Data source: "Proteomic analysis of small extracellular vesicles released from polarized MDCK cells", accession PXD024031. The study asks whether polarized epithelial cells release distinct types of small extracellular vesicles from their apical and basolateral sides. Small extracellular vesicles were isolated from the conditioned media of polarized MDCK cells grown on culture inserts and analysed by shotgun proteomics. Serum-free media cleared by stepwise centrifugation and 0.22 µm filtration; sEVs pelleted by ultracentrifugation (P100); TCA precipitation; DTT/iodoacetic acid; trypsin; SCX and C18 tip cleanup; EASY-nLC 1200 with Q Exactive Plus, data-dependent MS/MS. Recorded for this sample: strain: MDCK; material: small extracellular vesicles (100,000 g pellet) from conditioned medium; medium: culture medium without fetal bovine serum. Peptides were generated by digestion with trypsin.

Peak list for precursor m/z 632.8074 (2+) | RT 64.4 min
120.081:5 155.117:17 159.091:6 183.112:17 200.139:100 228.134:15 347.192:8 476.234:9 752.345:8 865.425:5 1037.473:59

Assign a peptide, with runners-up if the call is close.
1) NIGDLFEEAEK 0.99

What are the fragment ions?
347.19: y3
476.23: y4
752.35: y6
865.43: y7
1037.47: y9
228.13: b2
200.14: a2
120.08: immonium F

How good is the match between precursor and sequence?
Calc. m/z 632.8064, error +1.5 ppm.

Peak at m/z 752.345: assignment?
mz=752.345; ion=y6; description=the last 6 residues (FEEAEK), charge 1+

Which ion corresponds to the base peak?
At m/z 200.139: a2, corresponding to the first 2 residues (NI), charge 1+, minus CO.